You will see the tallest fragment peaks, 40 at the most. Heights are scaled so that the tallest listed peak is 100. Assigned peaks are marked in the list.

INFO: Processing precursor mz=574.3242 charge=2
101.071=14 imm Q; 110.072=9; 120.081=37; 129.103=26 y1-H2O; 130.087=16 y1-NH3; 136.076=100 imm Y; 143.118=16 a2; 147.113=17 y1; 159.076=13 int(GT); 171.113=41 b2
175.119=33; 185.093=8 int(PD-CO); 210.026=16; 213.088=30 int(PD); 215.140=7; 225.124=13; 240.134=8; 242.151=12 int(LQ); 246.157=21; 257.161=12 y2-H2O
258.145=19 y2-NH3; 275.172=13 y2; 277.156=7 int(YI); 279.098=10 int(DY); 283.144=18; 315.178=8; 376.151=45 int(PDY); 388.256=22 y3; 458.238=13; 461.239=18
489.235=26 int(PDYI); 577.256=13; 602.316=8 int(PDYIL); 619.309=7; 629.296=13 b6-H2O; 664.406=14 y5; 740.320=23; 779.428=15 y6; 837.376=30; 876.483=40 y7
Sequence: IGTPDYILQK
Certainty: high
Other contenders: none in contention
Chemical formula: C53H86N12O16
Theoretical neutral mass: 1146.6285 Da
Precursor mass error: +4.7 ppm
Bond coverage: 7 of 9

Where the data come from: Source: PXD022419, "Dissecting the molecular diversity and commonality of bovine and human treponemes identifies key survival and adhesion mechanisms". The sample: material: cell pellet. Proteolysis was carried out with trypsin. Instrument of acquisition: Q Exactive.